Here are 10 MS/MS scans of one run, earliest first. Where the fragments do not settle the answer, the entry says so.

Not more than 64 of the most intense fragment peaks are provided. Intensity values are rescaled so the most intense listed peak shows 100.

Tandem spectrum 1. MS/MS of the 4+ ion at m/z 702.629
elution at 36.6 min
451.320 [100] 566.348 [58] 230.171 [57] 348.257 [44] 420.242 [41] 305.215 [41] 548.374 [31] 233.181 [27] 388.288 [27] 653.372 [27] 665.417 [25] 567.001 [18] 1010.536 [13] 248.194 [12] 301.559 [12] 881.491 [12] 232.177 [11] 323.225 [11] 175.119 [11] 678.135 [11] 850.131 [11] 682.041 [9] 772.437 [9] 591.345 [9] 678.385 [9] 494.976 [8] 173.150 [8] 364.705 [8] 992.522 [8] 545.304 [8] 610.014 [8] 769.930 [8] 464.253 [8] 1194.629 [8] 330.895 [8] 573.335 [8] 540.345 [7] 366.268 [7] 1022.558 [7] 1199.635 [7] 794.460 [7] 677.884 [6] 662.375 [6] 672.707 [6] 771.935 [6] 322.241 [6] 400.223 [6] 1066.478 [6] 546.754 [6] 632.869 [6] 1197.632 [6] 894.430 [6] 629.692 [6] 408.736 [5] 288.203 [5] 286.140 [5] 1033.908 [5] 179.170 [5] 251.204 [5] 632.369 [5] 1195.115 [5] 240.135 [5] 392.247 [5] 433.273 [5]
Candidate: [+304.2071]-DK[+304.2071]K[+304.2071]ES[+79.9663]TDESEVDK[+304.2071] picked at isotope +1 (favoured, 65%) or [+304.2071]-DK[+304.2071]K[+304.2071]EST[+79.9663]DESEVDK[+304.2071] picked at isotope +1 (outside chance, 30%)
Too few site-determining ions to place the modification firmly.
Assignments (best match): 451.320 y1 | 566.348 y2 | 665.417 y3 | 794.460 y4 | 881.491 y5 | 1010.536 y6 | 420.242 b1 | 992.522 y6-H2O | 1022.558 b10-H3PO4++ | 392.247 a1 | 677.884 p-H3PO4++++ | 305.215 cleaved tag | 678.135 p-H3PO4++++ M+1 | 678.385 p-H3PO4++++ M+2

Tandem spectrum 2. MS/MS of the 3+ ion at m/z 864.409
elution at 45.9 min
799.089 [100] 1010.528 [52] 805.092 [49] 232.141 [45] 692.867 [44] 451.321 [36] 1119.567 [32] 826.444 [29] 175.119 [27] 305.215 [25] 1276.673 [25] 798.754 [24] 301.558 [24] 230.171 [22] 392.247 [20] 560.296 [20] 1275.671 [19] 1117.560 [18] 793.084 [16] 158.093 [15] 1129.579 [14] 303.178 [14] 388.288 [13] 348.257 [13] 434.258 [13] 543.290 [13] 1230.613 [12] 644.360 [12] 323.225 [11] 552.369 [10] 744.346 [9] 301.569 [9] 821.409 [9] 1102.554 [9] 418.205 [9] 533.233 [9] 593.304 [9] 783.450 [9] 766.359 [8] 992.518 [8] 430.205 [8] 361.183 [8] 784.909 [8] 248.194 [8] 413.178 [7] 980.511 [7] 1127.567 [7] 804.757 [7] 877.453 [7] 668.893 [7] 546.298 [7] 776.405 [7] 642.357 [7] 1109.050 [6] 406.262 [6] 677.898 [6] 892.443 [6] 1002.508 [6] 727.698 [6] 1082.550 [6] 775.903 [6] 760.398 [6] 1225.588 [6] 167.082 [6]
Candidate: [+304.2071]-SGGGSGGGAARPVS[+79.9663]PSPSVLS[+79.9663]EGR picked at isotope +1 (probable, 95%)
Assignments: 175.119 y1 | 232.141 y2 | 361.183 y3 | 392.247 b1 | 821.409 b8 | 892.443 b9 | 560.296 b11++ | 158.093 y1-NH3 | 430.205 y4-H3PO4 | 543.290 y5-H3PO4 | 642.357 y6-H3PO4 | 826.444 y8-H3PO4 | 1010.528 y10-H3PO4 | 1102.554 b11-NH3 | 692.867 b14-H3PO4++ | 784.909 b16-H3PO4++ | 305.215 cleaved tag

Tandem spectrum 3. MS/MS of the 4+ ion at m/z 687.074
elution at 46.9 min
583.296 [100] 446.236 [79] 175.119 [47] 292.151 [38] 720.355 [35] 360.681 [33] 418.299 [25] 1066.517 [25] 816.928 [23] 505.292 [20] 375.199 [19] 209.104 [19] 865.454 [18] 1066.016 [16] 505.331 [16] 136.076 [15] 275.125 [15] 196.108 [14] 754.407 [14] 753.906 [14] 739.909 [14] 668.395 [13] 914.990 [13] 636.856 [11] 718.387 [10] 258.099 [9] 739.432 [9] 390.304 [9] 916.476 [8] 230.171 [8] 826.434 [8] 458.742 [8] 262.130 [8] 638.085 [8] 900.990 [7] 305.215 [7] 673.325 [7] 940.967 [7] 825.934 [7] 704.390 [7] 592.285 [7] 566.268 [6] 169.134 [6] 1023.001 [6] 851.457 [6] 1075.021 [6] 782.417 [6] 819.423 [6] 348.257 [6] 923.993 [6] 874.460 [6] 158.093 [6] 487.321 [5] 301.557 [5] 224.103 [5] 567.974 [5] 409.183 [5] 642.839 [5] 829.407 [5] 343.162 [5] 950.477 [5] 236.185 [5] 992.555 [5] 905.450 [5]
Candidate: [+304.2071]-LSYAGGRPPS[+79.9663]YAGS[+79.9663]PVHHAAER picked at isotope +1 (probable, 95%)
Assignments: 175.119 y1 | 375.199 y3 | 446.236 y4 | 583.296 y5 | 292.151 y5++ | 720.355 y6 | 360.681 y6++ | 819.423 y7 | 916.476 y8 | 458.742 y8++ | 418.299 b1 | 505.331 b2 | 668.395 b3 | 739.432 b4 | 505.292 b7++ | 158.093 y1-NH3 | 566.268 y5-NH3 | 487.321 b2-H2O | 992.555 b7-NH3 | 636.856 b10-H3PO4++ | 718.387 b11-H3PO4++ | 753.906 b12-H3PO4++ | 782.417 b13-H3PO4++ | 390.304 a1 | 209.104 internal-HA | 275.125 internal-HH | 409.183 internal-HAAE | 136.076 immonium Y | 305.215 cleaved tag | 754.407 b12-H3PO4++ M+1

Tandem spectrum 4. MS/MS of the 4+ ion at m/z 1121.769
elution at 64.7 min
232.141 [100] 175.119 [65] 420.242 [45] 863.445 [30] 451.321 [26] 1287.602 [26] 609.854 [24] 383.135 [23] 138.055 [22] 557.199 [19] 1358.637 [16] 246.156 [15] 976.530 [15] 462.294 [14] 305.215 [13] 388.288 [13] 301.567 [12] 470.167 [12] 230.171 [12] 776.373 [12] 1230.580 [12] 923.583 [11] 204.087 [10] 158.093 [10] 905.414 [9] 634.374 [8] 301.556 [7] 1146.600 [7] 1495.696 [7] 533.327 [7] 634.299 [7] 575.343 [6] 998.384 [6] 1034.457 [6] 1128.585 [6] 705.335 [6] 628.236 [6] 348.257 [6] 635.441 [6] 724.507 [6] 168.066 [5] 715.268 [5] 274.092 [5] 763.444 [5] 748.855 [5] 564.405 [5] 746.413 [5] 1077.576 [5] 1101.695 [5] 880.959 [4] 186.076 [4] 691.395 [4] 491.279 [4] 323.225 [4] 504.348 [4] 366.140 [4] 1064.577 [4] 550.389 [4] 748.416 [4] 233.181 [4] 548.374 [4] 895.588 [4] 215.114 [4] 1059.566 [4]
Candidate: [+304.2071]-DAK[+304.2071]PES[+79.9663]PSEGNGVNSSENQNQEHAGPVEEAAGAMEAR picked at isotope +2 (uncertain, 45%) or [+304.2071]-DAK[+304.2071]PES[+79.9663]PSEGN[+0.9840]GVNSSENQNQEHAGPVEEAAGAMEAR picked at isotope +1 (outside chance, 35%)
Either deamidation, or the instrument picked a heavier isotope.
Assignments (best match): 175.119 y1 | 246.156 y2 | 634.299 y6 | 705.335 y7 | 776.373 y8 | 905.414 y9 | 1034.457 y10 | 1230.580 y12 | 1287.602 y13 | 1358.637 y14 | 1495.696 y15 | 420.242 b1 | 491.279 b2 | 923.583 b3 | 462.294 b3++ | 575.343 b5++ | 158.093 y1-NH3 | 609.854 b6-H3PO4++ | 895.588 a3 | 305.215 cleaved tag

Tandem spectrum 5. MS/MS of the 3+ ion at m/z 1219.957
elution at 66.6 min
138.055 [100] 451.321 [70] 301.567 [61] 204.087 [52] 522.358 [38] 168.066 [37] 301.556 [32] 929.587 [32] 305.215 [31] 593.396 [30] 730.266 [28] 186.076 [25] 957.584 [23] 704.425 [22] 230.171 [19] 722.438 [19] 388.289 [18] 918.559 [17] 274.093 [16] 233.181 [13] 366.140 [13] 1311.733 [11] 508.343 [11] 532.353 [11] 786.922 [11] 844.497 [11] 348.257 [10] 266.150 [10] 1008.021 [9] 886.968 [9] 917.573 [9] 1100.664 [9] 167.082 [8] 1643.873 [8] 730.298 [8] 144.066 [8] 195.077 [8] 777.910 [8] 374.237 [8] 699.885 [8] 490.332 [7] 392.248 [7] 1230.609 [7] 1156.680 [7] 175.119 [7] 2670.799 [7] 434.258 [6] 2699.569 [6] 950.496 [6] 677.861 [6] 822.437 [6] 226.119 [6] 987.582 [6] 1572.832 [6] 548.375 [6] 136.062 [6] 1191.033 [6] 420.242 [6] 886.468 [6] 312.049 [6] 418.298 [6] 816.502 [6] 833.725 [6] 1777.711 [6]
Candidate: [+304.2071]-ARPSQLPEQSSSAQQNGS[+79.9663]VSDISPVQ[+0.9840]AAK[+304.2071] picked at isotope +1 (probable, 85%)
Assignments: 451.321 y1 | 522.358 y2 | 593.396 y3 | 722.438 y4 | 918.559 y6 | 532.353 b2 | 844.497 b5 | 957.584 b6 | 1311.733 b9 | 699.885 b10++ | 1572.832 b12 | 786.922 b12++ | 1643.873 b13 | 822.437 b13++ | 886.468 b14++ | 950.496 b15++ | 704.425 y4-H2O | 987.582 y7-H2O | 1100.664 y8-H2O | 777.910 b12-H2O++ | 348.257 a1 | 816.502 a5 | 929.587 a6 | 305.215 cleaved tag | 886.968 b14++ M+1

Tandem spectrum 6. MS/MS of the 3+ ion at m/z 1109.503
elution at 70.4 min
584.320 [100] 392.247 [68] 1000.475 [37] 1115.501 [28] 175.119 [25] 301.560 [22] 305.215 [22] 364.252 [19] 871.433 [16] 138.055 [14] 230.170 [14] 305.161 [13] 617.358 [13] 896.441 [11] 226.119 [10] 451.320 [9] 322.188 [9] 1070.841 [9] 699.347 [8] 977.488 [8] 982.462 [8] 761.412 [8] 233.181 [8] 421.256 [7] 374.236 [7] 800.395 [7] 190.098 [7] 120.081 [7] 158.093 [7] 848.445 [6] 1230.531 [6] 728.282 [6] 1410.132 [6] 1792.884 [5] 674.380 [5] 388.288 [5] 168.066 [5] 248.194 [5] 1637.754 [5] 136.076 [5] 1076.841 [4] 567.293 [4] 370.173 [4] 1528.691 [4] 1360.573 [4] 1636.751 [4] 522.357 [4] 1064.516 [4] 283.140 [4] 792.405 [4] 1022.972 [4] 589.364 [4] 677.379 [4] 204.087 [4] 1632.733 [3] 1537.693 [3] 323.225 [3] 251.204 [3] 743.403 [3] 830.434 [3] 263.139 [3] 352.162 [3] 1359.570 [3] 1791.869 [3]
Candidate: [+304.2071]-SPQGSSESTS[+79.9663]SDK[+304.2071]EDDEATDYVFR picked at isotope +1 (uncertain, 40%) or [+304.2071]-SPQGSSESTSS[+79.9663]DK[+304.2071]EDDEATDYVFR picked at isotope +1 (outside chance, 30%) or [+304.2071]-SPQGSSEST[+79.9663]SSDK[+304.2071]EDDEATDYVFR picked at isotope +1 (outside chance, 25%)
Too few site-determining ions to place the modification firmly.
Assignments (best match): 175.119 y1 | 322.188 y2 | 421.256 y3 | 584.320 y4 | 699.347 y5 | 800.395 y6 | 871.433 y7 | 1000.475 y8 | 1115.501 y9 | 1230.531 y10 | 1359.570 y11 | 1791.869 y12 | 896.441 y12++ | 392.247 b1 | 617.358 b3 | 674.380 b4 | 761.412 b5 | 848.445 b6 | 977.488 b7 | 1064.516 b8 | 158.093 y1-NH3 | 305.161 y2-NH3 | 567.293 y4-NH3 | 982.462 y8-H2O | 743.403 b5-H2O | 830.434 b6-H2O | 364.252 a1 | 589.364 a3 | 226.119 internal-PQ | 263.139 internal-YV | 283.140 internal-PQG | 370.173 internal-PQGS | 677.379 internal-DK[+304.2071]E | 792.405 internal-DK[+304.2071]ED | 120.081 immonium F | 136.076 immonium Y | 305.215 cleaved tag | 1360.573 y11 M+1 | 1792.884 y12 M+1

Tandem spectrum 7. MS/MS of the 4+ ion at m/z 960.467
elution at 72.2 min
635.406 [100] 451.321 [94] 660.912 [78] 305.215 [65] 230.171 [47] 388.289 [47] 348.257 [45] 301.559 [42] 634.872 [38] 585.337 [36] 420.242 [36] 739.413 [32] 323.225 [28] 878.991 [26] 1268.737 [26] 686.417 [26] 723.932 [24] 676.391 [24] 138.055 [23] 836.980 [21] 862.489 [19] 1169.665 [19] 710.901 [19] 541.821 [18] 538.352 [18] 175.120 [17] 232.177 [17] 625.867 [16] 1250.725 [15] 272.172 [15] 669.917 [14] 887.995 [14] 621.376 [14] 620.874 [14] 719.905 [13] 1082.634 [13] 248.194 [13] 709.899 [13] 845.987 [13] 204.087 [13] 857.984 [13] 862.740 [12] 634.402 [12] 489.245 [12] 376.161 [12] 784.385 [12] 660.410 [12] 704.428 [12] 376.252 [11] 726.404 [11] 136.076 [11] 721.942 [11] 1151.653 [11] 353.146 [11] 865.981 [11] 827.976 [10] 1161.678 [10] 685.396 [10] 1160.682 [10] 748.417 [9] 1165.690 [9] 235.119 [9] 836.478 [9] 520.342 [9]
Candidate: [+304.2071]-DK[+304.2071]TESVTS[+79.9663]GPLS[+79.9663]PEGS[+79.9663]PSK[+304.2071]S[+79.9663]PSK[+304.2071] (favoured, 70%) or [+304.2071]-DK[+304.2071]TESVT[+79.9663]SGPLS[+79.9663]PEGS[+79.9663]PSK[+304.2071]S[+79.9663]PSK[+304.2071] (outside chance, 20%)
Too few site-determining ions to place the modification firmly.
Assignments (best match): 451.321 y1 | 538.352 y2 | 635.406 y3 | 709.899 y7++ | 420.242 b1 | 1082.634 b4 | 541.821 b4++ | 1169.665 b5 | 585.337 b5++ | 1268.737 b6 | 634.872 b6++ | 685.396 b7++ | 520.342 y2-H2O | 704.428 y4-H3PO4 | 660.912 y7-H3PO4++ | 1151.653 b5-H2O | 1250.725 b6-H2O | 625.867 b6-H2O++ | 676.391 b7-H2O++ | 719.905 b8-H3PO4++ | 748.417 b9-H3PO4++ | 305.215 cleaved tag

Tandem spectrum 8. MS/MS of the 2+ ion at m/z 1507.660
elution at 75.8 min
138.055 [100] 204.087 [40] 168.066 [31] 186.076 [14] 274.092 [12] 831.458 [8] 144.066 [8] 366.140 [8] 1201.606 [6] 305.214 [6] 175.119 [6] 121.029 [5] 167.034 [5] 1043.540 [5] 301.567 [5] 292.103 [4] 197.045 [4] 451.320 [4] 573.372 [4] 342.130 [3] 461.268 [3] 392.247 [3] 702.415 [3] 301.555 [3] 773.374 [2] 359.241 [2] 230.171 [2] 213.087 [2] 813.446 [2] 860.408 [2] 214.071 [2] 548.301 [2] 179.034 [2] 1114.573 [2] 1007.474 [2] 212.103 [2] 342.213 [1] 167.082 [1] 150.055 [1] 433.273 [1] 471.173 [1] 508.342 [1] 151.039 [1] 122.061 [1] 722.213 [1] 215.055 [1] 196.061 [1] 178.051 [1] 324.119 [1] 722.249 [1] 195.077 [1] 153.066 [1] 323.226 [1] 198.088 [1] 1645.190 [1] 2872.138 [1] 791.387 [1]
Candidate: [+304.2071]-SS[+79.9663]SNESFSSN[+0.9840]QSADSAPDEETLALR (uncertain, 45%) or [+304.2071]-SS[+79.9663]SNESFSSNQ[+0.9840]SADSAPDEETLALR (outside chance, 20%) or [+304.2071]-SS[+79.9663]SNESFSSNQSADSAPDEETLALR picked at isotope +1 (outside chance, 15%) or [+304.2071]-SSS[+79.9663]NESFSSNQSADSAPDEETLALR picked at isotope +1 (outside chance, 5%)
Assignments (best match): 175.119 y1 | 359.241 y3 | 573.372 y5 | 702.415 y6 | 831.458 y7 | 1043.540 y9 | 1114.573 y10 | 1201.606 y11 | 392.247 b1 | 342.213 y3-NH3 | 813.446 y7-H2O | 461.268 b2-H3PO4 | 548.301 b3-H3PO4 | 791.387 b5-H3PO4 | 305.214 cleaved tag

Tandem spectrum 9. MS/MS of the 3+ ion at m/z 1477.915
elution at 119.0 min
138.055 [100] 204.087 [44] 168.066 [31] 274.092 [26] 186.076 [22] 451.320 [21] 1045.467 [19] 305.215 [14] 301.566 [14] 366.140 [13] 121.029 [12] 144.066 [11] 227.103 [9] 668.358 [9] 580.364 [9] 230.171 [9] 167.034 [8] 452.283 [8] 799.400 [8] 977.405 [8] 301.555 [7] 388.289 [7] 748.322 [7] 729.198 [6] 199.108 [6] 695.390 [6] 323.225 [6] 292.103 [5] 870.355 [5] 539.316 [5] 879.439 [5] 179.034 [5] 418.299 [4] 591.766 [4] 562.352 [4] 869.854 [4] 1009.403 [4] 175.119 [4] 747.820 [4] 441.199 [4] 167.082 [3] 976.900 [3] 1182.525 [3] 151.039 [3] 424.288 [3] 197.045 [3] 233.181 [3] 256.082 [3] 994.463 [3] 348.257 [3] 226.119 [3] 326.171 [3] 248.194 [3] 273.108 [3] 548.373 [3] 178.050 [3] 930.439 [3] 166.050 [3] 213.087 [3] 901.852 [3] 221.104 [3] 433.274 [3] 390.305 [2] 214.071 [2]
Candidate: [+304.2071]-FSEMMDHM[+15.9949]GGDEDVDLPEVDGADDDS[+79.9663]QDS[+79.9663]DDEK[+304.2071] picked at isotope +2 (probable, 90%)
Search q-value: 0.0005
Assignments: 451.320 y1 | 580.364 y2 | 695.390 y3 | 452.283 b1 | 539.316 b2 | 668.358 b3 | 799.400 b4 | 930.439 b5 | 1045.467 b6 | 1182.525 b7 | 591.766 b7++ | 901.852 b13++ | 562.352 y2-H2O | 879.439 y5-H3PO4 | 994.463 y6-H3PO4 | 424.288 a1 | 326.171 internal-DLP | 441.199 internal-PEVD | 305.215 cleaved tag

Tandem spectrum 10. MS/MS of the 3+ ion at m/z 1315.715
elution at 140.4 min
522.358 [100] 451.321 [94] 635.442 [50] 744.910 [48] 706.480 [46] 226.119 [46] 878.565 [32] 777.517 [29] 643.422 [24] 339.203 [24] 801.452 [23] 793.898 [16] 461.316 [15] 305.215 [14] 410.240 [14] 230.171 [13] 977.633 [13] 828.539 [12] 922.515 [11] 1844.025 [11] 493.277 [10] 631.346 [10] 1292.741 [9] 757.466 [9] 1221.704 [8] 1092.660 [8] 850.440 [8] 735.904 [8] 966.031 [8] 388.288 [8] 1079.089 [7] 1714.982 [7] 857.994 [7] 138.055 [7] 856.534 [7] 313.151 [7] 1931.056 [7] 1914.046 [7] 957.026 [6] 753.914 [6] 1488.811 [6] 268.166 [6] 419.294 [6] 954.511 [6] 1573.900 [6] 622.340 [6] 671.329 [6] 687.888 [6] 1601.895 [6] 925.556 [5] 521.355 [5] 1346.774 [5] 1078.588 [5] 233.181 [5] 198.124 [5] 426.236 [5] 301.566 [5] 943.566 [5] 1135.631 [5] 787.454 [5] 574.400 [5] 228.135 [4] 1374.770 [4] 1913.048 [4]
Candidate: [+304.2071]-RLS[+79.9663]NVSSSGSINLLESPQLATLAEDVTAALAK[+304.2071] picked at isotope +1 (probable, 90%)
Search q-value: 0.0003
Assignments: 451.321 y1 | 522.358 y2 | 635.442 y3 | 706.480 y4 | 777.517 y5 | 878.565 y6 | 977.633 y7 | 1092.660 y8 | 1221.704 y9 | 1292.741 y10 | 461.316 b1 | 574.400 b2 | 954.511 b5 | 793.898 b12++ | 850.440 b13++ | 643.422 b3-H3PO4 | 757.466 b4-H3PO4 | 856.534 b5-H3PO4 | 943.566 b6-H3PO4 | 631.346 b10-H3PO4++ | 671.329 b10-H2O++ | 1374.770 b11-H3PO4 | 687.888 b11-H3PO4++ | 1488.811 b12-H3PO4 | 744.910 b12-H3PO4++ | 1601.895 b13-H3PO4 | 801.452 b13-H3PO4++ | 1714.982 b14-H3PO4 | 857.994 b14-H3PO4++ | 1844.025 b15-H3PO4 | 922.515 b15-H3PO4++ | 1931.056 b16-H3PO4 | 966.031 b16-H3PO4++ | 1078.588 b18-H3PO4++ | 198.124 internal-PQ-CO | 226.119 internal-PQ | 228.135 internal-IN | 313.151 internal-SPQ | 339.203 internal-PQL | 410.240 internal-PQLA | 426.236 internal-SPQL | 305.215 cleaved tag | 1079.089 b18-H3PO4++ M+1

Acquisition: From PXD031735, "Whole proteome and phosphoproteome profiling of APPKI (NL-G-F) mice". The biological source of the sample is Mus musculus. Sample conditions: material: brain. Digestion protease: trypsin. Acquisition: HCD on Q Exactive HF.